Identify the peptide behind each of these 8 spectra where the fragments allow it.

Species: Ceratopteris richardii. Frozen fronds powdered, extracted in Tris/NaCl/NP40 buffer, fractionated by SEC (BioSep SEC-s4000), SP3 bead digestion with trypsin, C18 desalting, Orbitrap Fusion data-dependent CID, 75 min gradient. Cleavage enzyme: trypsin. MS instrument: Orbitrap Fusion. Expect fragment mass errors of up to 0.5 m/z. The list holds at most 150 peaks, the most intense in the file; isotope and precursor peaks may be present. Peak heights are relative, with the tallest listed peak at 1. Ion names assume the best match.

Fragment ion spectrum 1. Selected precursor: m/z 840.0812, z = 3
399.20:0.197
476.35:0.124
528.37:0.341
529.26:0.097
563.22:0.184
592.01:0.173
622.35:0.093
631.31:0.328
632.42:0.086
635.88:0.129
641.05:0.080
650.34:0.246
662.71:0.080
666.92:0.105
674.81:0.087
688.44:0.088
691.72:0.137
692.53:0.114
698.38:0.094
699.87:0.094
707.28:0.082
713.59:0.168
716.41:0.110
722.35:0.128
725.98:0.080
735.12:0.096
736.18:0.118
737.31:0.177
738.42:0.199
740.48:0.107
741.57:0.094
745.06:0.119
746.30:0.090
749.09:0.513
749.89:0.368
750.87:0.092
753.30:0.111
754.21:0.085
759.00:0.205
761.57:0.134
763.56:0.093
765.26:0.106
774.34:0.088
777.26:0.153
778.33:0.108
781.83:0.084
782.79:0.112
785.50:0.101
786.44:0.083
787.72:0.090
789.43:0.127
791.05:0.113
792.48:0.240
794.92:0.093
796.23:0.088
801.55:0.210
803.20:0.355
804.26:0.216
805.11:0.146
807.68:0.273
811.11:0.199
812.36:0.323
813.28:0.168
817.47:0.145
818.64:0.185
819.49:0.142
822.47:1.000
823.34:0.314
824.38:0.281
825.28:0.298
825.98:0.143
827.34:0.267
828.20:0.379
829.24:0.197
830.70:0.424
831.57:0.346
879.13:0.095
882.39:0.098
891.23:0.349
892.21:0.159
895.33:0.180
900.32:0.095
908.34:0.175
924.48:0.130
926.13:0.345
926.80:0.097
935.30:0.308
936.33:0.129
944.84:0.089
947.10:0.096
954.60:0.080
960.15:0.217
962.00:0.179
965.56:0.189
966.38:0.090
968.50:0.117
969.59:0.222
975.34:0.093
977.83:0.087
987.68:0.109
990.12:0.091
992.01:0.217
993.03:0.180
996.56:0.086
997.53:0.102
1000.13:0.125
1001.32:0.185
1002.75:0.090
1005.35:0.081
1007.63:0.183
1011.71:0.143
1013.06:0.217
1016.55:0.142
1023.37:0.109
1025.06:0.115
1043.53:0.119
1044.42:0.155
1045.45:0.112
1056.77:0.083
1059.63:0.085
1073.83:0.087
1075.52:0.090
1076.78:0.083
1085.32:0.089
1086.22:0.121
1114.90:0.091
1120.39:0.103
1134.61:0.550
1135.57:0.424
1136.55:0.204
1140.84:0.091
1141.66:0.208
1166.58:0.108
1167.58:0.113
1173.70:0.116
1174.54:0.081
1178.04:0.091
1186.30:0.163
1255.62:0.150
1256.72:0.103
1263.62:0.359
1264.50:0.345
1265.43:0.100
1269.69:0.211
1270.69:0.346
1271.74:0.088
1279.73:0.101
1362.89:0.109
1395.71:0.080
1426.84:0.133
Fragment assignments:
| m/z | ion |
|---|---|
| 476.35 | y4 |
| 650.34 | y6 +SS |
| 737.31 | y7 +S |
| 895.33 | y9 +AS |
| 996.56 | y10 +T |
| 631.31 | b6 |
| 1279.73 | b11 |
| 761.57 | b13(2+) +LE |
| 812.36 | b14(2+) +T |
| 891.23 | b16(2+) +AS |
| 1186.30 | b22(2+) |
| 803.20 | b14-H2O(2+) |
| 563.22 | y5 or y11(2+) |
| 632.42 | b6 M+1 |
Candidate sequences:
1. LAYVALDFEQELETASSSSSLEK isolated at M+1 (probable)
Modified residues: none | Chemical formula: C110H173N25O42 | Cleavages seen: 8 of 22 | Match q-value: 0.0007 | Order taken from the database: L1-L6, D7-E11, L12-E13, A15-S16, S20-E22

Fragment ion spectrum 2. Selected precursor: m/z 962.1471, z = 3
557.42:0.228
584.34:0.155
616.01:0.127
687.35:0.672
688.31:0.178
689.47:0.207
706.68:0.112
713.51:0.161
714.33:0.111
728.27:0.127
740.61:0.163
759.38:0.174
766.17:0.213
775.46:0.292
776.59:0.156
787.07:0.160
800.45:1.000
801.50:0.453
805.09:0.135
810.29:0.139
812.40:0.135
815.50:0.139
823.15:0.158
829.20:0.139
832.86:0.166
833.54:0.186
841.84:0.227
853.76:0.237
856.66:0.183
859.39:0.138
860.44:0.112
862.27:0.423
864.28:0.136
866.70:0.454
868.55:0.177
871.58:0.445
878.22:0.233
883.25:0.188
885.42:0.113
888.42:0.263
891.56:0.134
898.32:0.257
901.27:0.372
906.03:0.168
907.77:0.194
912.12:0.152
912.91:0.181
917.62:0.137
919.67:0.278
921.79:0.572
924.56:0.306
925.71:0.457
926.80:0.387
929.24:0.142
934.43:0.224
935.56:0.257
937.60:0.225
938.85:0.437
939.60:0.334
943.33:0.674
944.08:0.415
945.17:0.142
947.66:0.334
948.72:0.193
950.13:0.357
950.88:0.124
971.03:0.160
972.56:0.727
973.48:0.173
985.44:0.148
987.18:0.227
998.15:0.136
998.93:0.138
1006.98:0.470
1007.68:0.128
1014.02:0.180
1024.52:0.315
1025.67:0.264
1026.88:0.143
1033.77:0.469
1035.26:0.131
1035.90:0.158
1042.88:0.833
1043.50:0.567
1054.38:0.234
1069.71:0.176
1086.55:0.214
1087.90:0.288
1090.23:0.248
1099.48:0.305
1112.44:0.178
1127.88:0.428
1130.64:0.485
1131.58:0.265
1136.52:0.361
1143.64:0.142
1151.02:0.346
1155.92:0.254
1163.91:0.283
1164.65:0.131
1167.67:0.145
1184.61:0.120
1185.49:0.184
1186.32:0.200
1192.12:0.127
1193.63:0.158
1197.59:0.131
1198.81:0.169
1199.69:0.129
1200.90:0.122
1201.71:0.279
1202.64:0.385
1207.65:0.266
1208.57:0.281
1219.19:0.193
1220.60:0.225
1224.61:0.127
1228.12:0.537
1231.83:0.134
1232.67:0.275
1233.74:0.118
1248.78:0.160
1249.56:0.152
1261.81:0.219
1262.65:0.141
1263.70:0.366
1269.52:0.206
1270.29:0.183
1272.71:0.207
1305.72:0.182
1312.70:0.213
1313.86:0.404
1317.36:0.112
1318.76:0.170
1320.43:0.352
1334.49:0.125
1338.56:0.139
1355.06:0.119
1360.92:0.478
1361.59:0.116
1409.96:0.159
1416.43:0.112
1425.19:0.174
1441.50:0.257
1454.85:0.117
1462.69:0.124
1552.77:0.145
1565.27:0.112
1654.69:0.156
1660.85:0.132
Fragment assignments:
| m/z | ion |
|---|---|
| 687.35 | y7 |
| 800.45 | y8 +I |
| 871.58 | y9 +A |
| 972.56 | y10 +T |
| 1043.50 | y11 +A |
| 1130.64 | y12 +S |
| 1201.71 | y13 +A |
| 1313.86 | y25(2+) |
| 775.46 | b7 |
| 1006.98 | b18(2+) |
| 1042.88 | b19(2+) +A |
| 1099.48 | b20(2+) +I |
| 1163.91 | b21(2+) +E |
| 1228.12 | b22(2+) +E |
| 1263.70 | b23(2+) +A |
| 776.59 | b7 M+1 |
| 801.50 | y8 M+1 |
| 973.48 | y10 M+1 |
| 1131.58 | y12 M+1 |
Candidate sequences:
1. EKYPGISWADFFQLASATAIEEAGGPK isolated at M+1 (confident)
Modified residues: none | Chemical formula: C133H195N31O41 | Cleavages seen: 12 of 26 | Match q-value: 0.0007 | Protein match: L-ascorbate peroxidase (KP509_13G046100, A0A8T2THA0) | Position in protein: 159-185 | Order taken from the database: E1-K2, Y3-S7, W8-L14, G24-K27

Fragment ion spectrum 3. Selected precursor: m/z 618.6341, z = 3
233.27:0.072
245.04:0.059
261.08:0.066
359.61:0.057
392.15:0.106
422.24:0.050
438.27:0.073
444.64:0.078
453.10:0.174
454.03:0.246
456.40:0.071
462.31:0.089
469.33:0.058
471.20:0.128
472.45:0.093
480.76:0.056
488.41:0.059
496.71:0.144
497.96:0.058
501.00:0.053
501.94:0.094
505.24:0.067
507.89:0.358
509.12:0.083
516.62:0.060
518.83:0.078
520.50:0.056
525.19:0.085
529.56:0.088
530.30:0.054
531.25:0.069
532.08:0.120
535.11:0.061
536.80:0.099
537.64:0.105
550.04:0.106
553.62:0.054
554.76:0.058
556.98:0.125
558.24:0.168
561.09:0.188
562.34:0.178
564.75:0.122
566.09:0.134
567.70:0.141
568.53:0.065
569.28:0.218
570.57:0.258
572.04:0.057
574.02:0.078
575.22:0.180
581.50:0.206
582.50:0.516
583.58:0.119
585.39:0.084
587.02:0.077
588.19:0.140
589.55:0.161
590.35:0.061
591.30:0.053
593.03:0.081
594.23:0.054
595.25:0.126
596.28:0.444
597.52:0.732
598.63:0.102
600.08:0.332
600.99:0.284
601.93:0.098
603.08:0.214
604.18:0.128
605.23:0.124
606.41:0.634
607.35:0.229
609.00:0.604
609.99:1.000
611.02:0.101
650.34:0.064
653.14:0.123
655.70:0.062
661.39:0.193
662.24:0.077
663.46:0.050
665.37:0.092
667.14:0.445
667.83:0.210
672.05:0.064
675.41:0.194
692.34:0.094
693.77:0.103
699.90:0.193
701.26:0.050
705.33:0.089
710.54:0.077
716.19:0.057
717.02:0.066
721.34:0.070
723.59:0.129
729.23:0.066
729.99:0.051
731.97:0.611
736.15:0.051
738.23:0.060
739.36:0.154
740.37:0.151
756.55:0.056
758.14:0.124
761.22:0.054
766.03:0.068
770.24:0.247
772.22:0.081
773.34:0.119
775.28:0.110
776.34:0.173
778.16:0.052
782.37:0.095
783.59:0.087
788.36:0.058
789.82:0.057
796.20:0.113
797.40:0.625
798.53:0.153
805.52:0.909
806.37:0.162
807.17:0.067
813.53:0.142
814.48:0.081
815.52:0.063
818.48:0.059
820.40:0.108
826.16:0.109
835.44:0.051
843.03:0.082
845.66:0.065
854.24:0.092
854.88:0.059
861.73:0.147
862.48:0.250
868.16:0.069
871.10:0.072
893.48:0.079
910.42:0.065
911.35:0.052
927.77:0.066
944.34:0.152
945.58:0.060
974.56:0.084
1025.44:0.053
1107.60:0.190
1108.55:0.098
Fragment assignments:
| m/z | ion |
|---|---|
| 438.27 | y4 |
| 739.36 | y7 +ETA |
| 910.42 | y9 +GN |
| 1025.44 | y10 +D |
| 597.52 | y12(2+) +PA |
| 675.41 | y13(2+) +R |
| 731.97 | y14(2+) +L |
| 805.52 | y15(2+) +M(ox) |
| 245.04 | b2 +ML |
| 392.15 | b3 +M(ox) |
| 505.24 | b4 +L |
| 661.39 | b5 +R |
| 944.34 | b8 +PAD |
| 558.24 | b10(2+) +GN |
| 662.24 | b5 M+1 |
Candidate sequences:
1. MLM(ox)LRPADGNETAGAYK (likely)
2. M(ox)LMLRPADGNETAGAYK (unlikely)
The doubt is over which residue is modified.
Protein match: transketolase (KP509_07G039000, A0A8T2UDM8) | Position in protein: 570-586

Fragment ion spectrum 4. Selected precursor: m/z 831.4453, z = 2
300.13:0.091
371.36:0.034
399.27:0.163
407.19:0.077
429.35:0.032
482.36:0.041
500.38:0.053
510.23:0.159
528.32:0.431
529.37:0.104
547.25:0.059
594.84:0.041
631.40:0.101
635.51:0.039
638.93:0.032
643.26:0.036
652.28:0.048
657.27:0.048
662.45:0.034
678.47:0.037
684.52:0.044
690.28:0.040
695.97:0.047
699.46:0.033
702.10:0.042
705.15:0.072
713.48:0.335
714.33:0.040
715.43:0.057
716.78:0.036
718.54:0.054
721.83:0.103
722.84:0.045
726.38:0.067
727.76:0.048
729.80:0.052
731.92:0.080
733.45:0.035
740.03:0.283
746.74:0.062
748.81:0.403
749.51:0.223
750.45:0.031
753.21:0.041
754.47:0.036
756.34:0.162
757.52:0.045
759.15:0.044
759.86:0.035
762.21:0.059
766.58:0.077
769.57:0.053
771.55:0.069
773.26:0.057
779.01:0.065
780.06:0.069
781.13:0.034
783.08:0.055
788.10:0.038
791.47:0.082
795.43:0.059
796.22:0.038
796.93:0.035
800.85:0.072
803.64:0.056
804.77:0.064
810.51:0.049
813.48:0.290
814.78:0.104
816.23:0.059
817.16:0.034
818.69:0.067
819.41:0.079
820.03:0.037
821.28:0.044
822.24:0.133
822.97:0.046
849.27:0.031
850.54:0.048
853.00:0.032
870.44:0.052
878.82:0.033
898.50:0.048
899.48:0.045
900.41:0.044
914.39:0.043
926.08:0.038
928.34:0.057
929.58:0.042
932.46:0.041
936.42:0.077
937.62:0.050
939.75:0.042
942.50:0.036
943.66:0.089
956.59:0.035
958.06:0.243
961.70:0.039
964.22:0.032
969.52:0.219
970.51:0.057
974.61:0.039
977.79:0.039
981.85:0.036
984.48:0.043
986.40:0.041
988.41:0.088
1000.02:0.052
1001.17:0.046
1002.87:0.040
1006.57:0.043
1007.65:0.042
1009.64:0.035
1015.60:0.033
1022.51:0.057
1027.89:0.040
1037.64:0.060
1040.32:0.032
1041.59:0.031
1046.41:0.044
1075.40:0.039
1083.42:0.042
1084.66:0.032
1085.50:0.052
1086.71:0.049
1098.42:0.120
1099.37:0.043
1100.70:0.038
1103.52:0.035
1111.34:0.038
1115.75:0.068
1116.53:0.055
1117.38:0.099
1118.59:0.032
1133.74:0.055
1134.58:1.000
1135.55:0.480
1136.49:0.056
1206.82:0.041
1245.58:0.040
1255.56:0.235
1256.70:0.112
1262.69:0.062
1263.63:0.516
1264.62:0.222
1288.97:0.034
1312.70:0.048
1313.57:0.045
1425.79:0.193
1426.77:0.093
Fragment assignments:
| m/z | ion |
|---|---|
| 407.19 | y4 |
| 678.47 | y7 +TGI |
| 1134.58 | y12 |
| 1263.63 | y13 +E |
| 300.13 | b3 +SVL |
| 399.27 | b4 +V |
| 528.32 | b5 +E |
| 726.38 | b7 +PT |
| 813.48 | b8 +S |
| 870.44 | b9 +G |
| 984.48 | b10 +N |
| 1085.50 | b11 +T |
| 1255.56 | b13 +GI |
| 1312.70 | b14 +G |
| 1425.79 | b15 +L |
| 1245.58 | y13-H2O |
| 510.23 | b5-H2O |
| 795.43 | b8-H2O |
| 822.24 | precursor-H2O(2+) |
| 529.37 | b5 M+1 |
| 1135.55 | y12 M+1 |
| 1256.70 | b13 M+1 |
| 1264.62 | y13 M+1 |
| 1313.57 | b14 M+1 |
| 1426.77 | b15 M+1 |
Candidate sequences:
1. SVLVEPTSGNTGIGLAF (probable)
Modified residues: none | Chemical formula: C74H120N18O25 | Cleavages seen: 11 of 16 | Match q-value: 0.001 | Order taken from the database: S1-L3, P6-T7, G12-I13, A16-F17

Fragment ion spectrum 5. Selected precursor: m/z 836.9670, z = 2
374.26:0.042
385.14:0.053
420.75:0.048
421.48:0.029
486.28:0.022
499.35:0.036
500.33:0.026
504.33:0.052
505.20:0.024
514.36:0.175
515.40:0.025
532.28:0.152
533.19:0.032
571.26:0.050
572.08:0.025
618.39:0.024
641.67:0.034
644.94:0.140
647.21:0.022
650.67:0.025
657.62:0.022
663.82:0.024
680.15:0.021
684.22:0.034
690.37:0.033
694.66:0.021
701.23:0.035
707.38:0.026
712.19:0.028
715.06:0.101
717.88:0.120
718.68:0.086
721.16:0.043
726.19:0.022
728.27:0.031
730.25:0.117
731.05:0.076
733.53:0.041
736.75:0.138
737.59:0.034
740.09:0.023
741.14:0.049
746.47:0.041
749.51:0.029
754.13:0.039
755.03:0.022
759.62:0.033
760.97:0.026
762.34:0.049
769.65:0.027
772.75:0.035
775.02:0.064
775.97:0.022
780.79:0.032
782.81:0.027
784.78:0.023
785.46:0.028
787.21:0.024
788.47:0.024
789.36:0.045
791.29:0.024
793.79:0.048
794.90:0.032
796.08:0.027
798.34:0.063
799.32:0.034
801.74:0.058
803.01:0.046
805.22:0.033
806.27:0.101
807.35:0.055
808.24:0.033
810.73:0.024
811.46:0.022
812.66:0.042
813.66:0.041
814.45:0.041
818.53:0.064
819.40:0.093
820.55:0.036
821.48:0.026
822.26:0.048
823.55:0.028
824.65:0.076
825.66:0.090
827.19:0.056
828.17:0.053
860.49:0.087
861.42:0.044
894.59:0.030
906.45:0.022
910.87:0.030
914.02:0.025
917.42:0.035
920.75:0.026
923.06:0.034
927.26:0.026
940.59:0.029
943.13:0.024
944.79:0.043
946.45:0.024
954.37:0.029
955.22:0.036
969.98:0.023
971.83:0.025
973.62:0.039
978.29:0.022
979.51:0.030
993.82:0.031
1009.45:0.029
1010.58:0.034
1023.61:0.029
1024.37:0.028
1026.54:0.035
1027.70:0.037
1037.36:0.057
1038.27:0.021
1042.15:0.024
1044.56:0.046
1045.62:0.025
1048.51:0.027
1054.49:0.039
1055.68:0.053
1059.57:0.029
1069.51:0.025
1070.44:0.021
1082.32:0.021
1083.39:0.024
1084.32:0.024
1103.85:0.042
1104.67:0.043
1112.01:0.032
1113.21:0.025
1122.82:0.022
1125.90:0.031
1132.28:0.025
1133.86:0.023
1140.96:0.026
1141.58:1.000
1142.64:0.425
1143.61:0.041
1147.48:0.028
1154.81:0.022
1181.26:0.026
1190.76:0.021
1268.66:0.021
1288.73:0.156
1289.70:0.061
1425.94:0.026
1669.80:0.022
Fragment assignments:
| m/z | ion |
|---|---|
| 746.47 | y7 |
| 860.49 | y8 +N |
| 973.62 | y9 +I |
| 1044.56 | y10 +A |
| 1141.58 | y11 +P |
| 1288.73 | y12 +F |
| 644.94 | y12(2+) |
| 532.28 | b5 |
| 514.36 | b5-H2O |
| 504.33 | a5 |
| 515.40 | b5-H2O M+1 |
| 861.42 | y8 M+1 |
| 1045.62 | y10 M+1 |
| 1142.64 | y11 M+1 |
| 1289.70 | y12 M+1 |
Candidate sequences:
1. GTLLFPAINVNDAVTK (confident)
Modified residues: none | Chemical formula: C76H125N19O23 | Cleavages seen: 6 of 15 | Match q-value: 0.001 | Protein match: Adenosylhomocysteinase (KP509_08G040700, A0A8T2U511) | Position in protein: 220-235 | Order taken from the database: G1-L4, V10-K16

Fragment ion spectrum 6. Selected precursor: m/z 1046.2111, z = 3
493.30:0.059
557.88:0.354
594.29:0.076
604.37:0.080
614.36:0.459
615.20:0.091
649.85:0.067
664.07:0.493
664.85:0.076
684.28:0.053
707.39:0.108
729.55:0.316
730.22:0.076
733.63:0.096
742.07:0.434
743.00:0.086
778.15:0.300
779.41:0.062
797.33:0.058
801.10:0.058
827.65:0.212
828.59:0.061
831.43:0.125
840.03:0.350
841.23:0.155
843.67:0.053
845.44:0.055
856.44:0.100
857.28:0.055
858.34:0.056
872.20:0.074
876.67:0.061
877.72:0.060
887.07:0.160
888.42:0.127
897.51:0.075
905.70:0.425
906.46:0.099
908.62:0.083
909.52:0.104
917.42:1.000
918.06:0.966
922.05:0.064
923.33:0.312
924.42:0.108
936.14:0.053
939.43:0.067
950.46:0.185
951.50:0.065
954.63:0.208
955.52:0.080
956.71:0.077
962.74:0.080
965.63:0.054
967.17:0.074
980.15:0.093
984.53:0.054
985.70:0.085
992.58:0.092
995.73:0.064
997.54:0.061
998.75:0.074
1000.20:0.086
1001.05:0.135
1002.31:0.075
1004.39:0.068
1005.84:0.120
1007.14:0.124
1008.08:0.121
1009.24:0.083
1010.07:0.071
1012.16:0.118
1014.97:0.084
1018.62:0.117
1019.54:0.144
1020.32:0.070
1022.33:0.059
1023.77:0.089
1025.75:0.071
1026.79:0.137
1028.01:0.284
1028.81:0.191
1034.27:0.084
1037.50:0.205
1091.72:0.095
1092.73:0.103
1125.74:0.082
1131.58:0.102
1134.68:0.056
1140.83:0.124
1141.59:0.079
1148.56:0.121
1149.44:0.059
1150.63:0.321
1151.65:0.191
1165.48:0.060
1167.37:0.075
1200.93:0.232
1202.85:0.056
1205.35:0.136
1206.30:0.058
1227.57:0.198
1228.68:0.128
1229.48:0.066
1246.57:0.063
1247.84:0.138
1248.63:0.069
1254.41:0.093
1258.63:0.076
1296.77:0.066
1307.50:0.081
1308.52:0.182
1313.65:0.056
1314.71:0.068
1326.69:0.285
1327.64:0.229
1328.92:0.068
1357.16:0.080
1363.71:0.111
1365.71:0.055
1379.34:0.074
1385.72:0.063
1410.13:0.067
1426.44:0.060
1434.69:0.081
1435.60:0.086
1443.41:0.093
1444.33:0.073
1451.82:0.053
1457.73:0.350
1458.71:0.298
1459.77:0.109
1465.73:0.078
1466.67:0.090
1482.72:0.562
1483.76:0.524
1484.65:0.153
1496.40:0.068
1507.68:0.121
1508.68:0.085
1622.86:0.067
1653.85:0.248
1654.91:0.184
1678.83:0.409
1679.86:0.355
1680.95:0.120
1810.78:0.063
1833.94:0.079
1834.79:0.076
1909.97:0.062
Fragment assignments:
| m/z | ion |
|---|---|
| 1314.71 | y13 |
| 1385.72 | y14 +A |
| 1482.72 | y15 +P |
| 742.07 | y15(2+) |
| 1678.83 | y17 +PV |
| 840.03 | y17(2+) |
| 905.70 | y18(2+) +M |
| 1140.83 | y22(2+) |
| 1254.41 | y25(2+) +AGV |
| 1379.34 | y27(2+) +HL |
| 1443.41 | y28(2+) +Q |
| 856.44 | b8 |
| 493.30 | b9(2+) +E |
| 557.88 | b10(2+) +E |
| 1227.57 | b11 +L |
| 614.36 | b11(2+) |
| 1326.69 | b12 +V |
| 664.07 | b12(2+) |
| 1457.73 | b13 +M |
| 729.55 | b13(2+) |
| 778.15 | b14(2+) +P |
| 1653.85 | b15 +V |
| 827.65 | b15(2+) |
| 1091.72 | b20(2+) |
| 1148.56 | b21(2+) +I |
| 1205.35 | b22(2+) +N |
| 1465.73 | y15-NH3 |
| 1131.58 | y22-H2O(2+) |
| 857.28 | b8 M+1 |
| 1228.68 | b11 M+1 |
| 1327.64 | b12 M+1 |
| 1458.71 | b13 M+1 |
| 1483.76 | y15 M+1 |
| 1654.91 | b15 M+1 |
| 1679.86 | y17 M+1 |
Candidate sequences:
1. HIQHLAGVEELVMPVPAFNVINGGSHAGNK isolated at M+1 (probable)
Modified residues: none | Chemical formula: C139H219N41O40S | Cleavages seen: 16 of 29 | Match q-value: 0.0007 | Protein match: phosphopyruvate hydratase (KP509_08G051400, A0A8T2UCE3) | Position in protein: 192-221 | Order taken from the database: H1-I2, H4-L5, A6-V8, F18-V20, G23-K30

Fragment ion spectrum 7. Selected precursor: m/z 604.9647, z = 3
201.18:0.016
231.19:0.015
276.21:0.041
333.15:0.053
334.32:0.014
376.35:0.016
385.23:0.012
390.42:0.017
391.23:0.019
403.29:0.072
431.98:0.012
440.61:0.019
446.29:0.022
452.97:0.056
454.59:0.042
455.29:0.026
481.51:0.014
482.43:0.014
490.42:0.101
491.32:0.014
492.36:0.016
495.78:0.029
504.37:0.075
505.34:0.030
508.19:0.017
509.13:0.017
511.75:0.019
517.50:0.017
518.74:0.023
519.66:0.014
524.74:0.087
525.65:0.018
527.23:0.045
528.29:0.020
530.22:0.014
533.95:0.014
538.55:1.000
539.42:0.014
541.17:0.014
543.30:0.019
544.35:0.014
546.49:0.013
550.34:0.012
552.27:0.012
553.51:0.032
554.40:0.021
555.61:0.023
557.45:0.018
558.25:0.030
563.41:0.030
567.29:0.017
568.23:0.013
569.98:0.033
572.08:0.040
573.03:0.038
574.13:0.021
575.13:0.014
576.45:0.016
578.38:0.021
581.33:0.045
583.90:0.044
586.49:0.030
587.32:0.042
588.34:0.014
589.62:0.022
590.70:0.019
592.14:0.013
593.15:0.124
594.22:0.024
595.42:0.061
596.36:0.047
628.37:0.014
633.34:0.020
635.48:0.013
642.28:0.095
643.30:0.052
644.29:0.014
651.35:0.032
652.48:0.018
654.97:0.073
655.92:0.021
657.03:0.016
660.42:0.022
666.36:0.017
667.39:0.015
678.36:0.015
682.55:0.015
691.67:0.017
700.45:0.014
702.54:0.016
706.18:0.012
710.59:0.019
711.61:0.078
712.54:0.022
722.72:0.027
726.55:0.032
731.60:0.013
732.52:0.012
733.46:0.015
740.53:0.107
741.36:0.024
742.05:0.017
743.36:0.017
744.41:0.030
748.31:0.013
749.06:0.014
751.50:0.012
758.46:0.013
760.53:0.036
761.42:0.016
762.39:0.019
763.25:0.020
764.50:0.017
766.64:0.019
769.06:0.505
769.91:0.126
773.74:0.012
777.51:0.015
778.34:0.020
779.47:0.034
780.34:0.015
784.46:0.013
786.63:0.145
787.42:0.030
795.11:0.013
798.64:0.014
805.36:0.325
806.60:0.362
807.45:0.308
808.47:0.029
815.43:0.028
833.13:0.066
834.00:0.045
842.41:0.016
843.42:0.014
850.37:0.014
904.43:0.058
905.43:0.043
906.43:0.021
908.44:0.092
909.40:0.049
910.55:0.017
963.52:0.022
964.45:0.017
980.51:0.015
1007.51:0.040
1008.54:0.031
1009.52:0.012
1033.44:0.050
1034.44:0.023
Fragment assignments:
| m/z | ion |
|---|---|
| 333.15 | y2 +WK |
| 527.23 | y4 +GH |
| 642.28 | y5 +D |
| 805.36 | y6 +Y |
| 904.43 | y7 +V |
| 1033.44 | y8 +E |
| 581.33 | y9(2+) +Q |
| 769.06 | y12(2+) +DIF |
| 276.21 | b2 +FK |
| 651.35 | b5 +DIF |
| 779.47 | b6 +Q |
| 908.44 | b7 +E |
| 1007.51 | b8 +V |
| 740.53 | b12(2+) |
| 528.29 | y4 M+1 |
| 780.34 | b6 M+1 |
| 909.40 | b7 M+1 |
| 1008.54 | b8 M+1 |
| 1034.44 | y8 M+1 |
Candidate sequences:
1. FKDIFQEVYDGHWK isolated at M+1 (confident)
Modified residues: none | Chemical formula: C87H118N20O23 | Cleavages seen: 8 of 13 | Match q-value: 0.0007 | Protein match: Isocitrate dehydrogenase [NADP] (KP509_21G023100, A0A8T2SA62) | Position in protein: 226-239 | Order taken from the database: F1-K2, D3-F5, G11-H12, W13-K14

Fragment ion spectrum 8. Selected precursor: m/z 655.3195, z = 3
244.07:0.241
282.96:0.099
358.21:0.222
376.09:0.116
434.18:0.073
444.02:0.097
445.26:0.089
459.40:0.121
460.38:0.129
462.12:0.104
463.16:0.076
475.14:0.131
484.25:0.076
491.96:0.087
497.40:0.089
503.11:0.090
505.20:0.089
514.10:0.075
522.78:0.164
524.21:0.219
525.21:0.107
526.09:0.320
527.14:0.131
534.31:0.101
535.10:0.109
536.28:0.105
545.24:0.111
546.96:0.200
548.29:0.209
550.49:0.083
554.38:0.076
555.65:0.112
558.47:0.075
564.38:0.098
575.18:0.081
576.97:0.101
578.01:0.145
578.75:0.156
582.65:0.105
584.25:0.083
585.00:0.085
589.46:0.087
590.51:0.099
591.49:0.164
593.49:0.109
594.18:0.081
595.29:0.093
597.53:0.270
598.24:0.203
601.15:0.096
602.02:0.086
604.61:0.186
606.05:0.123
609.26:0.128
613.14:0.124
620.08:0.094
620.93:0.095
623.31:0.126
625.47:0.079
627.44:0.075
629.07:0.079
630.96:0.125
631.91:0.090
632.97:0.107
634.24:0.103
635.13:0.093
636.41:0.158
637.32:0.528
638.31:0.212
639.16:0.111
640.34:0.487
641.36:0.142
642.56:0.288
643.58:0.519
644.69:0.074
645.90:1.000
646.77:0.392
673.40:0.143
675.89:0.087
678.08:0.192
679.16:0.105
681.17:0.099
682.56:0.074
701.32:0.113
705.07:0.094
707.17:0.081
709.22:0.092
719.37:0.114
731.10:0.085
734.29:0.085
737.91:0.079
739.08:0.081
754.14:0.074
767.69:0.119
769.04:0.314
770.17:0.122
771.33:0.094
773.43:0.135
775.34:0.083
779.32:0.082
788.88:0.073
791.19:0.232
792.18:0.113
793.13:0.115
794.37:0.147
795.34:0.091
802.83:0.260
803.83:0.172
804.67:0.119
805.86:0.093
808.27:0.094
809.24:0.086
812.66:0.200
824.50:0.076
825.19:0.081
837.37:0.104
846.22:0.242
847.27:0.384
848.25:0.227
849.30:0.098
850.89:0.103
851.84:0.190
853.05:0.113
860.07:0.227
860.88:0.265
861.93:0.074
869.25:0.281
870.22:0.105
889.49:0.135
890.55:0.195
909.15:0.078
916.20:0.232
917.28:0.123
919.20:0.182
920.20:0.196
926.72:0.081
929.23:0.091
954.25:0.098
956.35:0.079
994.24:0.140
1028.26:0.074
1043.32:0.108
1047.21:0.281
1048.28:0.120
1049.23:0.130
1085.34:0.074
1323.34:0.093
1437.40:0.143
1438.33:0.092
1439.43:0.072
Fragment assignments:
| m/z | ion |
|---|---|
| 244.07 | y2 +PK |
| 358.21 | y3 +N |
| 526.09 | y5 +PA |
| 640.34 | y6 +N |
| 769.04 | y7 +E |
| 916.20 | y8 +F |
| 522.78 | y9(2+) +Q |
| 643.58 | y11(2+) +LQ |
| 546.96 | b5 |
| 678.08 | b6 +M |
| 791.19 | b7 +L |
| 919.20 | b8 +Q |
| 1047.21 | b9 +Q |
| 524.21 | b9(2+) |
| 1323.34 | b11 +FE |
| 1437.40 | b12 +N |
| 719.37 | b12(2+) |
| 767.69 | b13(2+) +P |
| 527.14 | y5 M+1 |
| 641.36 | y6 M+1 |
| 679.16 | b6 M+1 |
| 770.17 | y7 M+1 |
| 792.18 | b7 M+1 |
| 917.28 | y8 M+1 |
| 1048.28 | b9 M+1 |
| 1438.33 | b12 M+1 |
Candidate sequences:
1. TPNAYMLQQFENPANPK isolated at M+1 (confident)
Modified residues: none | Chemical formula: C87H131N23O27S | Cleavages seen: 11 of 16 | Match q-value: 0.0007 | Protein match: Cysteine synthase (KP509_03G091800, A0A8T2V619) | Position in protein: 230-246 | Order taken from the database: T1-Y5, P16-K17